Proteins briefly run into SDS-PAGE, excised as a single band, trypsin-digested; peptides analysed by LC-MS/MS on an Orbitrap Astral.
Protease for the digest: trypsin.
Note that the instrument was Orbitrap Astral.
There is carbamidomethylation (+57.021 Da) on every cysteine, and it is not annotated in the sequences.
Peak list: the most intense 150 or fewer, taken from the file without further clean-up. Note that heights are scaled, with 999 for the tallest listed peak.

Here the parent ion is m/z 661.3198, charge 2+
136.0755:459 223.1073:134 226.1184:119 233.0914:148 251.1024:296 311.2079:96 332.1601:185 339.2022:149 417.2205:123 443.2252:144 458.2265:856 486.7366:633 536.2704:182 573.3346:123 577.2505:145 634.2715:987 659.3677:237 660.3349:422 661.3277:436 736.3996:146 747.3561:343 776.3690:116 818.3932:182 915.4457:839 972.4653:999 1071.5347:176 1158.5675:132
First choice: YSVGPALGCAGGGR [very strong, 99%]
Calculated mass: 1320.6245 Da
Bonds covered: 9 of 13
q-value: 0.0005
Ions assigned:
136.0755 → immonium Y
223.1073 → a2
226.1184 → int. GPA
233.0914 → b2-H2O
251.1024 → b2
332.1601 → b3-H2O
339.2022 → int. GPAL
417.2205 → y5
458.2265 → y10^2+
486.7366 → y11^2+
536.2704 → y12^2+
577.2505 → y6
634.2715 → y7
747.3561 → y8
818.3932 → y9
915.4457 → y10
972.4653 → y11
1071.5347 → y12
1158.5675 → y13